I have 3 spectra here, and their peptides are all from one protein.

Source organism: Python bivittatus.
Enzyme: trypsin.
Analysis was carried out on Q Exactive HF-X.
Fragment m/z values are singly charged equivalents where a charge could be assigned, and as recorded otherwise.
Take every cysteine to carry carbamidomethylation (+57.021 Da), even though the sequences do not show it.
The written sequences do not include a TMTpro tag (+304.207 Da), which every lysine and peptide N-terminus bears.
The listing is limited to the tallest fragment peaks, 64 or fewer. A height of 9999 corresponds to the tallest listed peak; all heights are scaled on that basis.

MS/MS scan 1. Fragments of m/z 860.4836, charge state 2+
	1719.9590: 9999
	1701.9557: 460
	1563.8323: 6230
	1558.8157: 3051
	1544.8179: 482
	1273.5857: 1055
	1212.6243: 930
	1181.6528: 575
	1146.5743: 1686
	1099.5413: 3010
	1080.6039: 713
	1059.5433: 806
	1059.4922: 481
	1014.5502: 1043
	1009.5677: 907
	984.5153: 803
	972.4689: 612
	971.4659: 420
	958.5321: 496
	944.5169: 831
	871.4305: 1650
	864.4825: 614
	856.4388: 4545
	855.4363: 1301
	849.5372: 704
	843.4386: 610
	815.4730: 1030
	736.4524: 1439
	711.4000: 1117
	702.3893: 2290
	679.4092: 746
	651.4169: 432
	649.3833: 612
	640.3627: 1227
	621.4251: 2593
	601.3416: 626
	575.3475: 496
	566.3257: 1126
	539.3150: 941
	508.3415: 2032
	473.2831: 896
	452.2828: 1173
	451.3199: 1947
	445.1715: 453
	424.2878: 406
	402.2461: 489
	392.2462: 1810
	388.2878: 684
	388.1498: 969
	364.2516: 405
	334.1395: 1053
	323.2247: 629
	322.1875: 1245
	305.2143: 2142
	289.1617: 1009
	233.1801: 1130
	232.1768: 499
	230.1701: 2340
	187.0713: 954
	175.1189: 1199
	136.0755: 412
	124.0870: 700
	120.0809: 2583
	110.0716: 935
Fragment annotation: 120.0809 (immonium F), 305.2143 (intact tag), 364.2516 (a1), 392.2462 (b1), 451.3199 (y1), 508.3415 (y2), 539.3150 (b2), 621.4251 (y3), 640.3627 (b3), 711.4000 (b4), 736.4524 (y4), 843.4386 (a5), 849.5372 (y5), 871.4305 (b5), 984.5153 (b6), 1009.5677 (y6), 1080.6039 (y7), 1099.5413 (b7), 1181.6528 (y8), 1212.6243 (b8), 1719.9590 (parent)
Proposed peptides:
1) SFTACIDLGK - 0.99

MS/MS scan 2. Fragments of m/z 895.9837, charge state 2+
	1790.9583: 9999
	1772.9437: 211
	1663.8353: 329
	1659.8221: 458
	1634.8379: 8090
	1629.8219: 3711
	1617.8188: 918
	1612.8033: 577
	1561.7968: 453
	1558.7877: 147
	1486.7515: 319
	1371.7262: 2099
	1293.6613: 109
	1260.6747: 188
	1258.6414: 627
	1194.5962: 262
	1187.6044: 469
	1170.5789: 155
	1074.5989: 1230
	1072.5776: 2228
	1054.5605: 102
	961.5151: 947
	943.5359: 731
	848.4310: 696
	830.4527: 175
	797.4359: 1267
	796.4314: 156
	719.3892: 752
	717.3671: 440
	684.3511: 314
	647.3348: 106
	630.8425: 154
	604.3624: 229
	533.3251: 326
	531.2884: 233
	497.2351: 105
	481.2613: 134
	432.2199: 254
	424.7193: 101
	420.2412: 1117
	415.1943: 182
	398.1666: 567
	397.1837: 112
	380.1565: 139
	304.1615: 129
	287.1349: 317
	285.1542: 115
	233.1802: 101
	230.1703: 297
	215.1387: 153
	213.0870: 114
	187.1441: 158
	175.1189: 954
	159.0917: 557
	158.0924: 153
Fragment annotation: 158.0924 (y1-NH3), 159.0917 (immonium W), 175.1189 (y1), 287.1349 (y2-NH3), 304.1615 (y2), 415.1943 (y3-NH3), 420.2412 (b1), 432.2199 (y3), 531.2884 (y4), 533.3251 (b2), 604.3624 (b3), 717.3671 (y5), 719.3892 (b4), 830.4527 (y6), 848.4310 (b5), 943.5359 (y7), 961.5151 (b6), 1054.5605 (y8-H2O), 1072.5776 (y8), 1074.5989 (b7), 1170.5789 (y9-NH3), 1187.6044 (y9), 1258.6414 (y10), 1260.6747 (b8), 1371.7262 (y11), 1790.9583 (parent)
Proposed peptides:
1) DLADELLWVQER - 0.99

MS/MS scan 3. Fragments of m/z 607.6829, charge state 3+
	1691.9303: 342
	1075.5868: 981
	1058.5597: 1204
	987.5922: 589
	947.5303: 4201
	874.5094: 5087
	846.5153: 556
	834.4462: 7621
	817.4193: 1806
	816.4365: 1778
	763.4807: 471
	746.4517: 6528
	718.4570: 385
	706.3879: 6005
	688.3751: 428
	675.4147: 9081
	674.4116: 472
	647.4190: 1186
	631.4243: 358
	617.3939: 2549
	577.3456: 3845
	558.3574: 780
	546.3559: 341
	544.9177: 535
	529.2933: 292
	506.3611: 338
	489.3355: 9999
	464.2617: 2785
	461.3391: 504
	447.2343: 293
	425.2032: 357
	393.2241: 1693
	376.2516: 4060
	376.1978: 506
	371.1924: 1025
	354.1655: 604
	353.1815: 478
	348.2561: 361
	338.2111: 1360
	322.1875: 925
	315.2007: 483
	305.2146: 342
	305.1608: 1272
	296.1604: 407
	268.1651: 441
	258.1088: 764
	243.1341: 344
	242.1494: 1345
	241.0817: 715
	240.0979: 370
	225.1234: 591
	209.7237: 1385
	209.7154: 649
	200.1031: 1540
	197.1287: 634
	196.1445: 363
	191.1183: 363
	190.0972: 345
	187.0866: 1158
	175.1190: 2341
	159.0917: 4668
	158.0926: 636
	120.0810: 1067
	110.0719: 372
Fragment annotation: 120.0810 (immonium F), 158.0926 (y1-NH3), 159.0917 (immonium W), 175.1190 (y1), 200.1031 (int. AQ), 225.1234 (int. EL-H2O), 240.0979 (int. QE-H2O), 242.1494 (int. QL), 243.1341 (int. EL), 258.1088 (int. QE), 305.1608 (y2-NH3), 305.2146 (intact tag), 322.1875 (y2), 348.2561 (a1), 353.1815 (int. LQE-H2O), 371.1924 (int. LQE), 376.1978 (y3-NH3), 376.2516 (b1), 393.2241 (y3), 447.2343 (y4-NH3), 461.3391 (a2), 464.2617 (y4), 489.3355 (b2), 529.2933 (y9-H2O^2), 577.3456 (y5), 647.4190 (a3), 675.4147 (b3), 688.3751 (y6-H2O), 706.3879 (y6), 718.4570 (a4), 746.4517 (b4), 816.4365 (y7-H2O), 817.4193 (y7-NH3), 834.4462 (y7), 846.5153 (a5), 874.5094 (b5), 947.5303 (y8), 987.5922 (b6), 1058.5597 (y9-NH3), 1075.5868 (y9)
Proposed peptides:
1) ALWAQLQELAAFR - 0.99

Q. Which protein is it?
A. Spectrin beta chain, erythrocytic-like (LOC103067093, A0A9F2WA83).